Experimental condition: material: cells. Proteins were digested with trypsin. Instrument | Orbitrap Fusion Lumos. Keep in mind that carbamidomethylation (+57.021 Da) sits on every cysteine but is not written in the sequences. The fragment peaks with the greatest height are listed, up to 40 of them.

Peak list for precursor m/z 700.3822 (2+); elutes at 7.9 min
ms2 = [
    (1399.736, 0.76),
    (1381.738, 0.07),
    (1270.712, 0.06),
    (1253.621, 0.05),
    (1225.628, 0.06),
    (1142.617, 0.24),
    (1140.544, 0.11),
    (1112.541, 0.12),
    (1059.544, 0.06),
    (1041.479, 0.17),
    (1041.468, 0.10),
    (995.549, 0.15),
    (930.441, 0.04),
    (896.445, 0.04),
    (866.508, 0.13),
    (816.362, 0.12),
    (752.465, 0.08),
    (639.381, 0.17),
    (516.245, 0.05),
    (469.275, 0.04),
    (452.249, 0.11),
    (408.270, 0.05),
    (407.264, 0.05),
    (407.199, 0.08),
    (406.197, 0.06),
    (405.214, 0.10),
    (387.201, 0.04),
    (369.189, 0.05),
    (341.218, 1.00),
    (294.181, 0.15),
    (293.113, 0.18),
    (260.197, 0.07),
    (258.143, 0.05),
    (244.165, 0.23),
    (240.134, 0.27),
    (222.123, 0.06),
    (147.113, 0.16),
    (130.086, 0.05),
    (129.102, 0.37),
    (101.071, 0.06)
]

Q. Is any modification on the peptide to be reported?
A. None to report.

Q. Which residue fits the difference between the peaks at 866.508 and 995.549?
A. The spacing of 129.041 matches glutamate (E), whose residue mass is 129.043.

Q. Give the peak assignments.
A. 147.113 y1 | 244.165 y2 | 341.218 y3 | 469.275 y4 | 639.381 y6 | 752.465 y7 | 866.508 y8 | 995.549 y9 | 1142.617 y10 | 1270.712 y11 | 258.143 b2 | 405.214 b3 | 1059.544 b9 | 129.102 y1-H2O | 130.086 y1-NH3 | 452.249 y4-NH3 | 240.134 b2-H2O | 387.201 b3-H2O | 516.245 b4-H2O | 101.071 imm. Q

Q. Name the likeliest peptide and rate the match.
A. EKFENLGIQPPK (99%)

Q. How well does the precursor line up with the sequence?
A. The m/z should be 700.3826 in theory, so the error is -0.6 ppm.

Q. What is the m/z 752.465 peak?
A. For m/z 752.465, the assignment is y7: the last 7 residues (LGIQPPK), charge 1+.

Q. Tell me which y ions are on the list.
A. y1, y2, y3, y4, y6, y7, y8, y9, y10 and y11.